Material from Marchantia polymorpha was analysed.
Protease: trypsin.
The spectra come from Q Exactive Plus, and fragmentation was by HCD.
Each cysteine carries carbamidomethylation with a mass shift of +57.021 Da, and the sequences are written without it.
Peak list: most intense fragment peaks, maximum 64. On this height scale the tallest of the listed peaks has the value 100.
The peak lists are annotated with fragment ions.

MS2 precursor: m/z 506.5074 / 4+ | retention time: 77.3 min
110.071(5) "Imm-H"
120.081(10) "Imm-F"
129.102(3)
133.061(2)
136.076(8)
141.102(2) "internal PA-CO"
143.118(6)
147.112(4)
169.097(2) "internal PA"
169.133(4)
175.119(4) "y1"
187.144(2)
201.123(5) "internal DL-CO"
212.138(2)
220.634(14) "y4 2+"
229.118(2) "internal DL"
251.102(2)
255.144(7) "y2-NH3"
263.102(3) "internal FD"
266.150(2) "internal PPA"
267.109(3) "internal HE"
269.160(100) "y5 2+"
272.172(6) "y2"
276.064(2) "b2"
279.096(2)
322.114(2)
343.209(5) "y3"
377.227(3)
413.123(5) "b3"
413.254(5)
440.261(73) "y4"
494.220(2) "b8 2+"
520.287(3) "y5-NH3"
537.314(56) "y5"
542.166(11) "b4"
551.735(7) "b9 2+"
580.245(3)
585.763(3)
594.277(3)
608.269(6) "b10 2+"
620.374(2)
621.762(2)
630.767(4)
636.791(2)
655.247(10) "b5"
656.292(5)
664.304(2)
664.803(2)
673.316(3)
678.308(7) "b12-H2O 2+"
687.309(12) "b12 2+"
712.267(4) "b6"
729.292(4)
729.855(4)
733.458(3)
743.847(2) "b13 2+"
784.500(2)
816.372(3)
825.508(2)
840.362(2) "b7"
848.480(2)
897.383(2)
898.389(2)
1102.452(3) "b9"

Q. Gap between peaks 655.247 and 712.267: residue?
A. The spacing comes out at 57.020. That corresponds to glycine (G), residue mass 57.021.

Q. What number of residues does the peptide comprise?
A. A total of 18 residues.

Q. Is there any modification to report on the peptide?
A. Nope.

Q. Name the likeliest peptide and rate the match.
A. DCHELGKFDLTGIPPAPR
Est. probability: 99%

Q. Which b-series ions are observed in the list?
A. b2, b3, b4, b5, b6, b7, b8, b9, b10, b12 and b13.

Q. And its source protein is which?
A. Uncharacterized protein (AXG93_4324s1140, A0A176VZV9), residues 478 to 495.